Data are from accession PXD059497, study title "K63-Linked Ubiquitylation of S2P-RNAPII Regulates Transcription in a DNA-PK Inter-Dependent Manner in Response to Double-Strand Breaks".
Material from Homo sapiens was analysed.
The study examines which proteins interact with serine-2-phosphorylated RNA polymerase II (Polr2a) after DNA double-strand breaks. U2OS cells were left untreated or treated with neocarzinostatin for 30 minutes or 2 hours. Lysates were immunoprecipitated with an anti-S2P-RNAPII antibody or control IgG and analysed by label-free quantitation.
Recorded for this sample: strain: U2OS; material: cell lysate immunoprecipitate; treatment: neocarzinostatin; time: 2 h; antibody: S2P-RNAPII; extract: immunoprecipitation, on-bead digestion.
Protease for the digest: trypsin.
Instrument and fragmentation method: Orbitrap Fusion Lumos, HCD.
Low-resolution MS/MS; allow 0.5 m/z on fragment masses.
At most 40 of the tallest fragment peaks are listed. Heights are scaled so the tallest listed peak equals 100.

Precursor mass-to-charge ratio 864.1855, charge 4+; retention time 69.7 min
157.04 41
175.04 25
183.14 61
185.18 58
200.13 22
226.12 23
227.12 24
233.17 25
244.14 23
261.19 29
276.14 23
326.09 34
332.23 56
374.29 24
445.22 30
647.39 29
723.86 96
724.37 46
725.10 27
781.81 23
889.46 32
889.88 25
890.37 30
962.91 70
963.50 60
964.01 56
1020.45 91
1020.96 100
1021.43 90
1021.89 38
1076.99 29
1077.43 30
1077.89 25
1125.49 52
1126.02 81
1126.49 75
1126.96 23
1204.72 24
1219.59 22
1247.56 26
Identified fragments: y1 (175.04); y3 (374.29); y4^2 (244.14); y10 (1219.59); y12^2 (723.86); y13^2 (781.81); y15^2 (889.46); y16^2 (962.91); y17^2 (1020.96); y18^2 (1077.43); y19^2 (1126.02); y21^2 (1247.56); b2 (185.18); b3 (332.23); b4 (445.22); b10 (1204.72); a2 or y1-18 (157.04)
Candidates, best first:
1. LAFLLFKQDQPIDFSEDARPSPC[Carbamidomethyl]YQLAQR (prob. 99%)
Precursor mass error: -1.7 ppm
Backbone bonds with an ion: 15 of 28
Organism: Homo sapiens
Measured neutral mass: 3452.713 Da
Order taken from the database: L1-A2, L5-Q8, D9-Q10, S15-E16, A18-R19, P20-Q25, A27-Q28